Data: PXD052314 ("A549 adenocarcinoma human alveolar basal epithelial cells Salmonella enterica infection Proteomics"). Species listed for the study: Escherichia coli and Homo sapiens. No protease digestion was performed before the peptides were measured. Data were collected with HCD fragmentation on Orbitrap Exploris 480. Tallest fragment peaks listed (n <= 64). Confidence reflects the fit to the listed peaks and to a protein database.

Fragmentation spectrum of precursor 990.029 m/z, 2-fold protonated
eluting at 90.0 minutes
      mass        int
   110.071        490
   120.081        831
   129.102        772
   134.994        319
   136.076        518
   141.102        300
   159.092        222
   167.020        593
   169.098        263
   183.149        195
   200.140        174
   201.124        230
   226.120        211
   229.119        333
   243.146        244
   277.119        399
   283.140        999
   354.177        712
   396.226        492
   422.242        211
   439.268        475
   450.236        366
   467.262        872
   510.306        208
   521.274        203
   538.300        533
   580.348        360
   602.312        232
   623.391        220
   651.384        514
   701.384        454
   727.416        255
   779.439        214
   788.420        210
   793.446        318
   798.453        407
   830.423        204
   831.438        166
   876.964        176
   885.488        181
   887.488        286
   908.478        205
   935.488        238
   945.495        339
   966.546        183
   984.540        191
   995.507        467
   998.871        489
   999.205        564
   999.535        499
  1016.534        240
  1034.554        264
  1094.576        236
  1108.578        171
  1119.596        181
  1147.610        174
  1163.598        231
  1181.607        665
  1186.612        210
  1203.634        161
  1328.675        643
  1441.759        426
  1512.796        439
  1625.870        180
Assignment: APGQLALFSVSDKTGLVEF (99%)
Modifications: none | Elemental formula: C91H143N21O28 | Monoisotopic mass: 1978.0411 Da | Share of listed intensity explained: 58% | Backbone bonds with an ion: 11 of 18 | Protein: Bifunctional purine biosynthesis protein ATIC (ATIC, P31939) | Position in protein: 2-20 | Order not fixed by the main ion series: A1-P2, K13-F19
Assignments: 283.140 (internal PGQ) | 467.262 (b_5) | 120.081 (immonium F) | 354.177 (b_4) | 1181.607 (y_11) | 1328.675 (y_12) | 538.300 (b_6) | 651.384 (b_7) | 396.226 (internal PGQL) | 439.268 (a_5) | 995.507 (y_9) | 1512.796 (y_14) | 1441.759 (y_13) | 798.453 (b_8) | 277.119 (y_2-H2O) | 450.236 (b_5-NH3) | 580.348 (internal PGQLAL) | 229.119 (internal VE) | 793.446 (y_7) | 141.102 (a_2) | 169.098 (b_2) | 1094.576 (y_10) | 1163.598 (y_11-H2O) | 201.124 (internal VE-CO) | 623.391 (a_7) | 226.120 (b_3) | 1186.612 (b_12) | 510.306 (a_6) | 908.478 (y_8) | 521.274 (b_6-NH3) | 966.546 (b_10-H2O) | 885.488 (b_9) | 1625.870 (y_15)